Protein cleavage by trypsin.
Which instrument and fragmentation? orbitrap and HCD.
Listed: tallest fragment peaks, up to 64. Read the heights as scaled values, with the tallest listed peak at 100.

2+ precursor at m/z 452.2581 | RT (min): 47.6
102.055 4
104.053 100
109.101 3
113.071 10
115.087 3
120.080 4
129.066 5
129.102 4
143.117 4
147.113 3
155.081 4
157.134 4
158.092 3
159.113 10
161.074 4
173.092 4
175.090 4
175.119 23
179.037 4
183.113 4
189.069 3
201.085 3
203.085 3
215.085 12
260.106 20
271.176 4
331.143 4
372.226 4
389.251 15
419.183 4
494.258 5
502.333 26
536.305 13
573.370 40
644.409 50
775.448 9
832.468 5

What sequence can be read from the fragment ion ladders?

The precursor has m/z 452.2581 and charge 2+, which gives a neutral mass of 902.502 Da.

y series, read from the C-terminus, starting from water plus a proton (19.018):
y1 175.119: +156.101 = R
y3 389.251: +214.132 = maybe L/I + T; order not shown
y4 502.333: +113.082 = L/I
y5 573.370: +71.037 = A
y6 644.409: +71.039 = A
y7 775.448: +131.039 = M
y8 832.468: +57.020 = G
Delta mass, final y ion to intact peptide (MH+): 71.04 = A

Stepping through the b ions from the N-terminus, beginning from a proton (1.007):
b? 129.066: +128.059 = maybe Q, or A + G; order not shown
b? 260.106: +131.040 = M
b? 331.143: +71.037 = A

Result: AGMAAL<gap 214.132>R, incomplete where a mass is shown. Mass does not tell L from I, so L stands for either.

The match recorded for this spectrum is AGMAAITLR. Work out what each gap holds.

TL accounts for the 214.132 gap (calc. 214.132).
Its calculated mass is 902.501 Da, and the precursor gives 902.502.

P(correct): 99%
Identified fragments:
175.119	y1 +R
389.251	y3 +TL
502.333	y4 +I
573.370	y5 +A
644.409	y6 +A
775.448	y7 +M
832.468	y8 +G
129.066	b2 +AG
260.106	b3 +M
331.143	b4 +A
158.092	y1-NH3
271.176	y2-NH3
372.226	y3-NH3
161.074	int. GM-CO
175.090	int. MA-CO
189.069	int. GM
203.085	int. MA
104.053	imm M